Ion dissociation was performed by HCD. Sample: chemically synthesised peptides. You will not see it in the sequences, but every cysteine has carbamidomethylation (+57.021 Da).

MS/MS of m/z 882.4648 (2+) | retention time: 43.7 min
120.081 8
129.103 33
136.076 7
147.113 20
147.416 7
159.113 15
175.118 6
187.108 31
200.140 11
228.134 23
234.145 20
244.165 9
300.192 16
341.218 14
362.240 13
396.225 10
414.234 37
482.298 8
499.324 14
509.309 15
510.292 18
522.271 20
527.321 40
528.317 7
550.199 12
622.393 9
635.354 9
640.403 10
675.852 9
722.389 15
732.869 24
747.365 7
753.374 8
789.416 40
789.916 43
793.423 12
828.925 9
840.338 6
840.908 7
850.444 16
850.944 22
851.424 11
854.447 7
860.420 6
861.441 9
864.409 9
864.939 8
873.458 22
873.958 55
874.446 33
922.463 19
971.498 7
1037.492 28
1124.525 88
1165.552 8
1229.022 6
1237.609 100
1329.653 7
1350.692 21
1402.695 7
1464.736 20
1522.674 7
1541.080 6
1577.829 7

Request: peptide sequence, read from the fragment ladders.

The precursor's neutral mass is 1762.915 Da, given m/z 882.4648 and charge 2+.

The y ions, taken from the C-terminus, build up from water plus a proton (19.018):
y1 147.113: +128.095 = K
y2 234.145: +87.032 = S
y3 362.240: +128.095 = K
y4 522.271: +160.031 = C(+57.02)
y5 635.354: +113.083 = L/I
y6 722.389: +87.035 = S
y7 793.423: +71.034 = A
y8 922.463: +129.040 = E
y9 1037.492: +115.029 = D
y10 1124.525: +87.033 = S
y11 1237.609: +113.084 = L/I
y12 1350.692: +113.083 = L/I
y13 1464.736: +114.044 = N
y14 1577.829: +113.093 = L/I
Difference between MH+ and the last y ion: 186.09 = a gap (could be W, or S + V, in either order)

From the N-terminus, the b series, with one proton (1.007) as its origin:
b2 187.108: +186.101 = a gap (could be S + V, in either order)
b3 300.192: +113.084 = L/I
b4 414.234: +114.042 = N
b5 527.321: +113.087 = L/I
b6 640.403: +113.082 = L/I
b ion 971.498: +331.095 = a stretch that the mass alone does not identify
b ion 1402.695: +431.197 = a stretch that the mass alone does not identify
The gap from the last b ion to the whole peptide (MH+, less water) is 343.22, which corresponds to a stretch that the mass alone does not identify

Combined: (186.101 Da)LNLLSDEASLCKSK. These steps give only the mass of each gap. L stands for leucine or isoleucine, which have the same mass.

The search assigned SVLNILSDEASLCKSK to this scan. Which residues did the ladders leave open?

Gap 186.101 -> SV (186.100)
Peptide mass: 1762.914 Da (calculated).

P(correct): 0.99
Marked peaks: 1237.609 = y11, 1124.525 = y10, 873.958 = prec-NH3++, 789.916 = y14++ M+1, 527.321 = b5, 789.416 = y14++, 414.234 = b4, 129.103 = y1-H2O, 187.108 = b2, 1037.492 = y9, 732.869 = y13++, 228.134 = LN internal, 873.458 = prec-H2O++, 1350.692 = y12, 147.113 = y1, 234.145 = y2, 1464.736 = y13, 522.271 = y4, 922.463 = y8, 510.292 = b5-NH3, 300.192 = b3, 722.389 = y6, 509.309 = b5-H2O, 159.113 = a2, 499.324 = a5, 341.218 = LNI internal, 362.240 = y3, 793.423 = y7, 200.140 = LN-CO internal, 640.403 = b6, 396.225 = b4-H2O, 635.354 = y5, 622.393 = b6-H2O, 675.852 = y12++, 1577.829 = y14, 1402.695 = b13, 971.498 = b9